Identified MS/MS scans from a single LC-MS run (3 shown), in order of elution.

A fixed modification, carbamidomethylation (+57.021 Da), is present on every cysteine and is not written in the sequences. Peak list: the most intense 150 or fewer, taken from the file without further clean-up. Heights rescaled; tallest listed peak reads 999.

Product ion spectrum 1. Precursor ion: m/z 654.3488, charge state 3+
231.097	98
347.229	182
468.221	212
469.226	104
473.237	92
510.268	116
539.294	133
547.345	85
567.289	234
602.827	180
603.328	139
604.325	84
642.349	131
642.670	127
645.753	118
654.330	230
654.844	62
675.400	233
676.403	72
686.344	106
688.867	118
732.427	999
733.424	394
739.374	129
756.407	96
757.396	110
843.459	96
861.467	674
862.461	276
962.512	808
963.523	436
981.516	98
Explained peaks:
231.097  internal-TE
347.229  y3
468.221  b4-H2O
469.226  b4-H2O+i
473.237  internal-K[GG]TE
547.345  y5
567.289  b5-H2O
602.827  y11^2
603.328  y11^2+i
675.400  y7
676.403  y7+i
686.344  b6
688.867  y13^2
732.427  y8
733.424  y8+i
739.374  b7-H2O
757.396  b7
843.459  y9-H2O
861.467  y9
962.512  y10
963.523  y10+i
981.516  b8-H2O
Peptide call: EGGK[GG]VTAK[GG]TEGGATVTVK
Confidence: high, 90%
Chemical formula: C81H141N25O31
Mass error: +1.0 ppm
Bond coverage: 9 of 17
Protein match: Myosin-4 (Myh4, Q5SX39)
Protein positions: 56-73
Organism: Mus musculus

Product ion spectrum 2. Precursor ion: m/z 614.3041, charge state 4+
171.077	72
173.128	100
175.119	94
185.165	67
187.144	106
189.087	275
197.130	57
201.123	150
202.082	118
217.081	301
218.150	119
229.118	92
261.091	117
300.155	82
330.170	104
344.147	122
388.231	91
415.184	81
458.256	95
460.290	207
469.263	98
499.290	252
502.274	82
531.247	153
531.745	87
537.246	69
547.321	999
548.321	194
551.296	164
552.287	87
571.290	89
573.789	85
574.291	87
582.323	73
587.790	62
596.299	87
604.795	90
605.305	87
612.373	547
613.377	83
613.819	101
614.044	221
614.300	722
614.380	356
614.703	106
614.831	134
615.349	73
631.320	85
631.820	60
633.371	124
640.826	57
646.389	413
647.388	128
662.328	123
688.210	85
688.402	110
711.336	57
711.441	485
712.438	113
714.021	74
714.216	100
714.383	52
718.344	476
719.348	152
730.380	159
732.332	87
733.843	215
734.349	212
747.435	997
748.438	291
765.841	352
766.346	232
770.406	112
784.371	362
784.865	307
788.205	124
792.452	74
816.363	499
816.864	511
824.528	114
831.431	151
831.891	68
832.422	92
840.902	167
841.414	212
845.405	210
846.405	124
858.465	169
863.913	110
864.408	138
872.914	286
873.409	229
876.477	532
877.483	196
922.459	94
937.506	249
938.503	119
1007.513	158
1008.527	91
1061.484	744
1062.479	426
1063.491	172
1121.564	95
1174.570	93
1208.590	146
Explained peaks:
189.087  a2
201.123  y2-NH3
202.082  internal-SN
217.081  b2
218.150  y2
229.118  internal-ID
261.091  internal-ME
300.155  internal-DLA
330.170  b3
344.147  internal-IDD
415.184  internal-DDLA
458.256  b4
460.290  y3
502.274  internal-ELKM
531.247  b9^2
531.745  b9^2+i
547.321  y4
548.321  y4+i
552.287  y9-H2O^2
571.290  b5-H2O
587.790  b10^2
596.299  y10-NH3^2
604.795  y10^2
631.320  y11-H2O^2
631.820  y11-H2O^2+i
646.389  y5
647.388  y5+i
718.344  b6
719.348  b6+i
747.435  y6
748.438  y6+i
831.431  b7
858.465  y7-H2O
876.477  y7
877.483  y7+i
1007.513  y8
1061.484  b9
1062.479  b9+i
1063.491  b9+2i
1121.564  y9
1174.570  b10
1208.590  y10
Peptide call: SELKMEIDDLASNMETVSK[GG]AK picked at isotope +1
Confidence: very high, 99%
Chemical formula: C101H173N27O39S2
Bond coverage: 16 of 20
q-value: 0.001
Protein match: Myosin-4 (Myh4, Q5SX39)
Protein positions: 1226-1246
Organism: Mus musculus

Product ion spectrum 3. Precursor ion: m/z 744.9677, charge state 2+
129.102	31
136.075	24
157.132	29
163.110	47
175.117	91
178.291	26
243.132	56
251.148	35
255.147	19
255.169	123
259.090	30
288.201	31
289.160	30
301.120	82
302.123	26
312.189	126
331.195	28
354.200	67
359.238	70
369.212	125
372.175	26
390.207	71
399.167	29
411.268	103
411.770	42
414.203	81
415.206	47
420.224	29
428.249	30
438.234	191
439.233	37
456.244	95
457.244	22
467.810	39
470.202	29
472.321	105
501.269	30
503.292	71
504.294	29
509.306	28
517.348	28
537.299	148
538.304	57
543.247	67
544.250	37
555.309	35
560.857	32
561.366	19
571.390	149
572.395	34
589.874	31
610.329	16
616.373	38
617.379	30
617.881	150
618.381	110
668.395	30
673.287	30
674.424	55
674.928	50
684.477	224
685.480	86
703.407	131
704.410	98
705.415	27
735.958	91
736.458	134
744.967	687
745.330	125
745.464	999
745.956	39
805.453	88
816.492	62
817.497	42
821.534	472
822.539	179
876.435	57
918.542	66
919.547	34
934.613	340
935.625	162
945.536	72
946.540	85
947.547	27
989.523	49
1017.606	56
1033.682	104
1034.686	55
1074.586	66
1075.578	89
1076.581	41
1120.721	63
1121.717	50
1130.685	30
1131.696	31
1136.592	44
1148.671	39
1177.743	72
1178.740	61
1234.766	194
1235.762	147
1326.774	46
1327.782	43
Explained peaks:
175.117  y1
251.148  internal-LH
255.169  b2
288.201  y2
312.189  b3
359.238  y3
369.212  b4
411.268  y7^2
411.770  y7^2+i
428.249  a5
438.234  b5-H2O
439.233  b5-H2O+i
456.244  b5
457.244  b5+i
467.810  y8^2
472.321  y4
509.306  b10^2
517.348  y9^2
537.299  b6-H2O
538.304  b6-H2O+i
555.309  b6
560.857  y10^2
571.390  y5
572.395  y5+i
617.881  y12^2
618.381  y12^2+i
668.395  b7
674.424  y13^2
674.928  y13^2+i
684.477  y6
685.480  y6+i
735.958  p-H2O^2
736.458  p-NH3^2
744.967  p^2
745.464  p^2+i
805.453  b8
821.534  y7
822.539  y7+i
918.542  b9
919.547  b9+i
934.613  y8
935.625  y8+i
1017.606  b10
1033.682  y9
1034.686  y9+i
1120.721  y10
1121.717  y10+i
1130.685  b11
1131.696  b11+i
1177.743  y11
1178.740  y11+i
1234.766  y12
1235.762  y12+i
Peptide call: [Formyl]-ILGGSVLHLVLALR
Confidence: high, 90%
Chemical formula: C69H121N19O17
Mass error: +1.4 ppm
Bond coverage: 13 of 13
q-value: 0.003
Protein match: Ubiquitin-like protein NEDD8 (Nedd8, P29595)
Protein positions: 61-74
Organism: Mus musculus

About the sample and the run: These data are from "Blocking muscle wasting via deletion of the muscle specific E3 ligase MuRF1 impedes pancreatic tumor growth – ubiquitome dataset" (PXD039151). The analysed material came from Mus musculus. The study asks whether the muscle-specific E3 ubiquitin ligase MuRF1 is required for muscle wasting caused by pancreatic cancer. Wild-type and MuRF1 knockout mice received orthotopic KPC pancreatic tumor cells or saline (sham), and tibialis anterior muscles were collected over tumor progression. This dataset covers the ubiquitinome, measured on pooled muscle samples per group. Tibialis anterior muscles pooled per group (3-6 mice), proteins extracted and trypsin digested, diGly (K-ε-GG) peptides enriched with the PTMScan Ubiquitin Remnant Motif kit, LC-MS/MS on Orbitrap Fusion Lumos. Sample conditions: material: tibialis anterior muscle (pooled); extract: diGly (K-ε-GG) ubiquitin remnant peptide enrichment. Protein digestion was performed with trypsin. The fragmentation method was HCD, and the measurements were made on Orbitrap Fusion Lumos.